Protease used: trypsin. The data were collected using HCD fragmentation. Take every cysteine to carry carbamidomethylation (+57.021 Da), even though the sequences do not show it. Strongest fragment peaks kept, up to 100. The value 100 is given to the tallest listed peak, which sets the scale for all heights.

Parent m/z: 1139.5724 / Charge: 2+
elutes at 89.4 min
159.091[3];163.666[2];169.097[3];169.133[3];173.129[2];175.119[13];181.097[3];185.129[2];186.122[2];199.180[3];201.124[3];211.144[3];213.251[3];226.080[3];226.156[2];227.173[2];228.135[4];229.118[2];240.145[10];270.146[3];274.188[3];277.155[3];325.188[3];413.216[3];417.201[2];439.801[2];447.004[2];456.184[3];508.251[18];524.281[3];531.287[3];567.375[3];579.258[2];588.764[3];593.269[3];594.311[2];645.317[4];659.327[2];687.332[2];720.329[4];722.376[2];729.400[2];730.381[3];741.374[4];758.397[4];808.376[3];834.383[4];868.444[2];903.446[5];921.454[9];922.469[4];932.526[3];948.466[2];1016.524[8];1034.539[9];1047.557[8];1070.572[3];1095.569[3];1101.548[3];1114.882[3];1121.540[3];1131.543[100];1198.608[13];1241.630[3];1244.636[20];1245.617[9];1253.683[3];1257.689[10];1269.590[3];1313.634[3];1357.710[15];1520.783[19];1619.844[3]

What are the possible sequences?
LLN[Deamidated]TTDVYLLPSLNPDGFER, 0.90

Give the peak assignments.
175.12 → y(1)
508.25 → y(4)
720.33 → y(6)
834.38 → y(7)
1131.54 → y(10)
1244.64 → y(11)
1357.71 → y(12)
1520.78 → y(13)
1619.84 → y(14)
227.17 → b(2)
659.33 → b(6)
758.40 → b(7)
921.45 → b(8)
1034.54 → b(9)
741.37 → b(7)-NH3
903.45 → b(8)-H2O
1016.52 → b(9)-H2O
199.18 → a(2)
173.13 → int SL-CO
201.12 → int SL
211.14 → int LP
228.14 → int LN
229.12 → int LN[Deamidated]
277.16 → int YL
325.19 → int LNP
417.20 → int TTDV